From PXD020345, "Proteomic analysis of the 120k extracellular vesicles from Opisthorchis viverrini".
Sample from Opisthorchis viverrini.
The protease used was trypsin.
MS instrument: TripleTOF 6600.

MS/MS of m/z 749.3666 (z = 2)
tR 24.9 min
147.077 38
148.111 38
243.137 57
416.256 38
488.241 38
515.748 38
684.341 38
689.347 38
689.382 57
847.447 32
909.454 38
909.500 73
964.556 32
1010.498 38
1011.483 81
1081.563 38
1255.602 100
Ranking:
- IESSATGYWSLQR (99%)
PTMs: none; Molecular formula: C66H100N18O22; Precursor mass error: -4.9 ppm; Protein: Uncharacterized protein (T265_14336, A0A075AB20); Position in protein: 1240-1252
Identified fragments:
1255.60 y11
243.14 b2
689.38 y5
416.26 y3
488.24 b5
684.34 y12-NH3^2+
909.45 y7
1010.50 y8
1081.56 y9